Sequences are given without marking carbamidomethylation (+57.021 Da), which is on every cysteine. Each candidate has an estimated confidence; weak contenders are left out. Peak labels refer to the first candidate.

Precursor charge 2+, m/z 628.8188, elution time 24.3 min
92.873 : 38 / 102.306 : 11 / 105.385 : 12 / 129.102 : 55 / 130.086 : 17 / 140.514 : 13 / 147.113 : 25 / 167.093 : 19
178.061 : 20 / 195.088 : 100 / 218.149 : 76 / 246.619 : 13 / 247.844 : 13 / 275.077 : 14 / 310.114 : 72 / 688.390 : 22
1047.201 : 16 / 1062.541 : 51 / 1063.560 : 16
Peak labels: y1 at 147.113; y2 at 218.149; y6 at 688.390; y9 at 1062.541; b2 at 195.088; b3 at 310.114; y1-H2O at 129.102; y1-NH3 at 130.086; a2 at 167.093
Best candidate: GHDMKIEVEAK
How sure: 99%
Competing matches: -
Chemical formula: C53H89N15O18S; Precursor error: -0.0 ppm; Matched intensity: 72%; Protein match: Pregnancy zone protein (Pzp, Q61838); Protein positions: 314-324; Measured neutral mass: 1255.623 Da

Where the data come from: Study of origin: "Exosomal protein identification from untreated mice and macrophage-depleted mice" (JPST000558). The sample was sourced from Mus musculus. Experimental condition: material: plasma-derived exosomes; treatment: macrophage depletion. Proteins were digested with trypsin. The data come from Q Exactive.